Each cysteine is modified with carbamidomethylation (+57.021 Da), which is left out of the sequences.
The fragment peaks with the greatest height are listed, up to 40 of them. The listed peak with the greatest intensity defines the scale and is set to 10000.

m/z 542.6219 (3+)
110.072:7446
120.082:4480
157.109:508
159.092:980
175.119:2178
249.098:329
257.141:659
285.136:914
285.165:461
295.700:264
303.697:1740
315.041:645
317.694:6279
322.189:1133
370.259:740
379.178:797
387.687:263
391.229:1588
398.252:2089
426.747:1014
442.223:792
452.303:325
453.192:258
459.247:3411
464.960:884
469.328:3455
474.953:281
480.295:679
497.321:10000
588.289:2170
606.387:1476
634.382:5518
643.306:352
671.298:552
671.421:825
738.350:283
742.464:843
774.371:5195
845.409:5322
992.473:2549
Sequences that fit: {"RQLVHFAWEHFR": 0.99}
Elemental formula: C77H108N24O16 | Calculated monoisotopic mass: 1624.8375 Da | Precursor error: +3.9 ppm | Intensity explained: 91% | Bond coverage: 10 of 11 | Protein match: Opioid growth factor receptor (OGFR, Q9NZT2) | Observed mass: 1624.844 Da | Order not shown by the fragments: R1-Q2
Peak identities: 175.119 (y1) | 322.189 (y2) | 459.247 (y3) | 588.289 (y4) | 774.371 (y5) | 387.687 (y5++) | 845.409 (y6) | 992.473 (y7) | 285.165 (b2) | 398.252 (b3) | 497.321 (b4) | 634.382 (b5) | 317.694 (b5++) | 391.229 (b6++) | 426.747 (b7++) | 157.109 (y1-H2O) | 442.223 (y3-NH3) | 379.178 (y5-NH3++) | 480.295 (b4-NH3) | 370.259 (a3) | 469.328 (a4) | 606.387 (a5) | 257.141 (int HF-CO) | 285.136 (int HF) | 453.192 (int WEH) | 110.072 (imm(H)) | 120.082 (imm(F)) | 159.092 (imm(W))

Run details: The biological source of the sample is Homo sapiens. The proteins underwent trypsin digestion. Peptides were fragmented with HCD.